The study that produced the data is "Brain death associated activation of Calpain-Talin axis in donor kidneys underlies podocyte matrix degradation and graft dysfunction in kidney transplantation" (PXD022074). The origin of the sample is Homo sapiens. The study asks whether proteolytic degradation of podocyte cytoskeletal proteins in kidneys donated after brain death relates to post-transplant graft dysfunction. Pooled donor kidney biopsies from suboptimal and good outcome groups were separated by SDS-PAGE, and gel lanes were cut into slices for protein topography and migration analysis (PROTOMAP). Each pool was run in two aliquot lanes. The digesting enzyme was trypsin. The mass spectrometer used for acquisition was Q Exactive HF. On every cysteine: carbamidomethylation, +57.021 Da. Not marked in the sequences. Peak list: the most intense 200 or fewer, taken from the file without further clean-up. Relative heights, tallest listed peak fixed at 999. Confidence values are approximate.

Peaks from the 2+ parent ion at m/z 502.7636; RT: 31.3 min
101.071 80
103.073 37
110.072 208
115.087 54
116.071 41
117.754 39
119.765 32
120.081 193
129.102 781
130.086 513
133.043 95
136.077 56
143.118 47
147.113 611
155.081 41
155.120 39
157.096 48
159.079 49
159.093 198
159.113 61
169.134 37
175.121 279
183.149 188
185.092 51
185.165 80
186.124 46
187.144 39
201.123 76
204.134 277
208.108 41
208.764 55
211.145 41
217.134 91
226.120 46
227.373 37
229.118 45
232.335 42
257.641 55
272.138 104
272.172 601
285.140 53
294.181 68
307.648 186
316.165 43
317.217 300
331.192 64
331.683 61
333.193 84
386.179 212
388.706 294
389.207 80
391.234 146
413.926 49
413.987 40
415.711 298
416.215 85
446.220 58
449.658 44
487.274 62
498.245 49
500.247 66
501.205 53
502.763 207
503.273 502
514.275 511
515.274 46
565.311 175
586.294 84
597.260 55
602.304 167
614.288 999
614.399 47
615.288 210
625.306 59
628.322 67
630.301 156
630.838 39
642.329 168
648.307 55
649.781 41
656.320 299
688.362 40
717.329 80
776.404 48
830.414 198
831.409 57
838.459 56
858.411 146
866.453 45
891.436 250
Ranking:
1. LDDRNPFK (prob. 0.99)
Mods: none | Chemical formula: C44H69N13O14 | Explained intensity: 45% | Cleavages seen: 7 of 7 | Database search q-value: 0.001 | Source protein: WASH complex subunit 4 (WASHC4, Q2M389) | Location: 694-701 | Organism: Homo sapiens | Order not fixed by the main ion series: none
Fragment annotation: imm(F) (120.081), y1-H2O (129.102), y1-NH3 (130.086), y1 (147.113), a2 (201.123), b2 (229.118), y2 (294.181), b5²⁺ (307.648), y5²⁺ (331.192), internal DRN (386.179), y6²⁺ (388.706), y6²⁺ 13C (389.207), y3 (391.234), y7²⁺ (446.220), b4 (500.247), internal DDRN (501.205), parent²⁺ (502.763), internal RNPF (515.274), a5 (586.294), b5-NH3 (597.260), b5 (614.288), b5 13C (615.288), y6 (776.404), a7 (830.414), a7 13C (831.409), b7 (858.411), y7 (891.436)